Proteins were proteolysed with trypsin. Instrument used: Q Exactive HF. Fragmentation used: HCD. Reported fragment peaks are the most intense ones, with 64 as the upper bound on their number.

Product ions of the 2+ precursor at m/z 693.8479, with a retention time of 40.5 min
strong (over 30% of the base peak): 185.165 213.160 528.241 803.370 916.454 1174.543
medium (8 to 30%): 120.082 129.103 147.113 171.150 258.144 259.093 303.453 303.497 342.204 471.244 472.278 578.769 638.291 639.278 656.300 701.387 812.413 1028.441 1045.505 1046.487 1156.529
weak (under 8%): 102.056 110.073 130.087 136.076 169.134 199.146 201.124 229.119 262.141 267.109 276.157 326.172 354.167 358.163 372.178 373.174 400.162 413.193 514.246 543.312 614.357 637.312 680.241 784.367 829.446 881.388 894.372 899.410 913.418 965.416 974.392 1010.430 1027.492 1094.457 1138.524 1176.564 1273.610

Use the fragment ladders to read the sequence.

Precursor m/z 693.8479, charge 2+, neutral mass 1385.681 Da.

Beginning at water plus a proton (19.018), read the y ions from the C-terminus:
y1 147.113: +128.095 = K
y2 262.141: +115.028 = D
y4 528.241: +266.100 = a mass that would fit E + H
y5 656.300: +128.059 = Q
y6 803.370: +147.070 = F
y7 916.454: +113.084 = L/I
y8 1045.505: +129.051 = E
y9 1174.543: +129.038 = E
y10 1273.610: +99.067 = V
From the final y ion to the full peptide (MH+): 113.08 = L/I

For the b series, read from the N-terminus and start from a proton (1.007):
b2 213.160: +212.153 = a mass that would fit L/I + V
b3 342.204: +129.044 = E
b4 471.244: +129.040 = E

These steps get as far as LVEELFQ[266.100 Da]DK, leaving the gaps open. L = Leu or Ile.

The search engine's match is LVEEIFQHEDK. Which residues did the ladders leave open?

Gap 266.100 -> HE (266.102)
Calculated mass 1385.683 Da; observed 1385.681 Da.

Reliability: high
Matched peaks:
ion	m/z
imm. E	102.056
imm. H	110.073
imm. F	120.082
y1-H2O	129.103
y1-NH3	130.087
y1	147.113
a2	185.165
VE-CO internal	201.124
b2	213.160
VE internal	229.119
EE internal	259.093
y2	262.141
HE internal	267.109
b3	342.204
EEI-H2O internal	354.167
VEE internal	358.163
EEI internal	372.178
y3-H2O	373.174
FQH internal	413.193
b4	471.244
y8-H2O^2+	514.246
y4	528.241
y9-H2O^2+	578.769
y10^2+	637.312
y5-H2O	638.291
y5-NH3	639.278
y5	656.300
y6	803.370
y7	916.454
y8-H2O	1027.492
y8	1045.505
y9-H2O	1156.529
y9	1174.543
y10	1273.610
Probable second peptide in the scan: VVFDHM(ox)DNFEQSAAPVEK (3+, m/z 693.65): b2 199.146, y2 276.157, y4 472.278, y5 543.312, y6 614.357, y7 701.387, y8 829.446